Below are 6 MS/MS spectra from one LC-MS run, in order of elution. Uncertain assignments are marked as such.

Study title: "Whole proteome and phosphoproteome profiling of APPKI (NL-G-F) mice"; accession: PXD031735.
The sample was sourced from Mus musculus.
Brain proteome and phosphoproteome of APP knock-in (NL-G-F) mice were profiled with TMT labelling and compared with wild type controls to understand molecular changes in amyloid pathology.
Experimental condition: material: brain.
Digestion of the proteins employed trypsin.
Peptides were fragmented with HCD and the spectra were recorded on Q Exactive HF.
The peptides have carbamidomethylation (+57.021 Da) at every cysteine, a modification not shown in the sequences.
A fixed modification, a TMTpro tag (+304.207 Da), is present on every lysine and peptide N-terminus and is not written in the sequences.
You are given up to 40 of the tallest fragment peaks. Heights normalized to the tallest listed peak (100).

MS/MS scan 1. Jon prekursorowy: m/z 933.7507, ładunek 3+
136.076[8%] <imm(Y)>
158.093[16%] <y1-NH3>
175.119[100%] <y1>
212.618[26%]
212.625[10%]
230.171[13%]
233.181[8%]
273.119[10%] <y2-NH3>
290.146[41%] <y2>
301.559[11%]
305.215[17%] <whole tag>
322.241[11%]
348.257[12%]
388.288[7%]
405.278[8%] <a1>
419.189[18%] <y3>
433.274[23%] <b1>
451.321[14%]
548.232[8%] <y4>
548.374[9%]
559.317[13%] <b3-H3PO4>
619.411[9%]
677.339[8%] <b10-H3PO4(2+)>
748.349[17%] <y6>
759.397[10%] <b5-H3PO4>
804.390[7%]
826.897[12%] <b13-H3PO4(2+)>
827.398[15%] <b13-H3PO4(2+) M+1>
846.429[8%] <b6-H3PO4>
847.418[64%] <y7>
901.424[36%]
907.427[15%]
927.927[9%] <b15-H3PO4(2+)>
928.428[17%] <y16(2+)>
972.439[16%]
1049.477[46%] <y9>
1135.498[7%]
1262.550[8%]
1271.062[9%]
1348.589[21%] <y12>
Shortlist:
1. QGS(ph)AESYTSRPSDSDVSLEEDR, probability 0.90
2. QGSAES(ph)YTSRPSDSDVSLEEDR, probability 0.05
Matched intensity: 68%
Backbone bonds with an ion: 10 of 21

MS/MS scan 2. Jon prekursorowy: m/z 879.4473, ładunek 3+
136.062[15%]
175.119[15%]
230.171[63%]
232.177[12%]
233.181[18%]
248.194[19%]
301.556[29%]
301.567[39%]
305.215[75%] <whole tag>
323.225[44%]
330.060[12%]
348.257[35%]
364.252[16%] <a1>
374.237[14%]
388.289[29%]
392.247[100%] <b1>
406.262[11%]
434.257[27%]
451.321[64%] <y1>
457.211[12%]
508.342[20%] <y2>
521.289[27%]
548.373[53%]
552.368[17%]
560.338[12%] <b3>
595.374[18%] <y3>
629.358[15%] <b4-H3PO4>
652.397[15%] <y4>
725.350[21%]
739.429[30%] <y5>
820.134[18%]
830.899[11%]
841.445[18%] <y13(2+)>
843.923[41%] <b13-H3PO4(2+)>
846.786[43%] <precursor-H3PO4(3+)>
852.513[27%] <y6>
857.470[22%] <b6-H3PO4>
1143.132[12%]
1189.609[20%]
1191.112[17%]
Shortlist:
1. SPAS(ph)IDRQNTQSDISGSGK, probability 0.98
Matched intensity: 47%
Backbone bonds with an ion: 9 of 18

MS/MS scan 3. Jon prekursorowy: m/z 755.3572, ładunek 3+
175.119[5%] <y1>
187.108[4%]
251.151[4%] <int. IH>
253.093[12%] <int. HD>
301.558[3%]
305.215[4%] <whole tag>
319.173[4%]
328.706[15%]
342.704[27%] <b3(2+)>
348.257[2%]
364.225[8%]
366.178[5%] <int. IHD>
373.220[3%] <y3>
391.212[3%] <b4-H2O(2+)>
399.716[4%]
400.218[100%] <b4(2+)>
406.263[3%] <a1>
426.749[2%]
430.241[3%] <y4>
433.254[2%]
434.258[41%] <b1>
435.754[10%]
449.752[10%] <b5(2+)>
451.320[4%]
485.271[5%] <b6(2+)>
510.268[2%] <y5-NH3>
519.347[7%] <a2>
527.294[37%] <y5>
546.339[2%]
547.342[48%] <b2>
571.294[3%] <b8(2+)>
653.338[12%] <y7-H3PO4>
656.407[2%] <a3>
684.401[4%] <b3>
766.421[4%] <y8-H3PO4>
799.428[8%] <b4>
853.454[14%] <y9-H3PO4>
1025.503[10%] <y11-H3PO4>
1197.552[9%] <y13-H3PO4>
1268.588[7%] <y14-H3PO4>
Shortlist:
1. EIHDVAGDGDSLGS(ph)PGPTR, probability 0.99
Matched intensity: 86%
Backbone bonds with an ion: 11 of 18

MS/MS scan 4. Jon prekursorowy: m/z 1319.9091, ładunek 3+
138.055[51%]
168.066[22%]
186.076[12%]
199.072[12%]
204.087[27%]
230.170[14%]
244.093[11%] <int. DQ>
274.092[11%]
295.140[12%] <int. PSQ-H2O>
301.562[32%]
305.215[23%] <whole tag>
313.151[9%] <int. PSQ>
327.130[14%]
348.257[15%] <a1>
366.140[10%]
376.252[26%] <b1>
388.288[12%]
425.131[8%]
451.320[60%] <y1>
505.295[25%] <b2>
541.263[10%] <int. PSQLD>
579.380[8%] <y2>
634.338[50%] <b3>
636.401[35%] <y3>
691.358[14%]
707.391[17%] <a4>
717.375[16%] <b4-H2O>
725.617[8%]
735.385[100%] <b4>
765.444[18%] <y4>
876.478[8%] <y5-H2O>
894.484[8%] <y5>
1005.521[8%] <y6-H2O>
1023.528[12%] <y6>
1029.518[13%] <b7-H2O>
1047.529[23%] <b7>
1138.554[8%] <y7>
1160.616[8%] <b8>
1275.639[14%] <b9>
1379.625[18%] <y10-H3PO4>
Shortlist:
1. AEETPSQLDQDTQVQDM(ox)DEGS(ph)DDEEEGQK, probability 0.85
2. AEETPSQLDQDT(ph)QVQDM(ox)DEGSDDEEEGQK, probability 0.05
Matched intensity: 69%
Backbone bonds with an ion: 14 of 28

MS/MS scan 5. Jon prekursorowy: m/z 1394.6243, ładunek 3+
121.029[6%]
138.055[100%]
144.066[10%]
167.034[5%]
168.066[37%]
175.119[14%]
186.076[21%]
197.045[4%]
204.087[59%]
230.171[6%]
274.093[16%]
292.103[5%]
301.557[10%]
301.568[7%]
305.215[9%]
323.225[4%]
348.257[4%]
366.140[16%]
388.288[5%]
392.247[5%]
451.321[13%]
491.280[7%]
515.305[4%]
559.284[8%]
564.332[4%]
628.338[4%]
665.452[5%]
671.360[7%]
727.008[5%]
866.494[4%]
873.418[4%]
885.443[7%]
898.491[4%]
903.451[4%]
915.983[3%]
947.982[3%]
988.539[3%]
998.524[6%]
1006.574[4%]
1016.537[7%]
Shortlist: no peptide assigned

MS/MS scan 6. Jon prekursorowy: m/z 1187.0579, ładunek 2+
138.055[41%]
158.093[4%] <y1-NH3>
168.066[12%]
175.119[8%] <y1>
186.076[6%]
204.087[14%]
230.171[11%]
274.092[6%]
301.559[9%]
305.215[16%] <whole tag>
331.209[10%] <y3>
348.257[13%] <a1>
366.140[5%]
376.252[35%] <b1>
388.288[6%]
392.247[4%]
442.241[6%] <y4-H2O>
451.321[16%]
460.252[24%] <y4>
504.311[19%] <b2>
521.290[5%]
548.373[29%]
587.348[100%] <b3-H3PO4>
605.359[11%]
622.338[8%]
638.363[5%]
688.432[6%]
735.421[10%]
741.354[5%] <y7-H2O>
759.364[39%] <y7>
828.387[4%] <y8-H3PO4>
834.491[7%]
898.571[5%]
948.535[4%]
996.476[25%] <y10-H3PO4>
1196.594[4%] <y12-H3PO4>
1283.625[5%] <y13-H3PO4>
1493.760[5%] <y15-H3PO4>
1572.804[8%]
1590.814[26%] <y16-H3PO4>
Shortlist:
1. AQT(ph)PPISSLPAS(ph)PSDEVGR, probability 0.98
Matched intensity: 60%
Backbone bonds with an ion: 6 of 18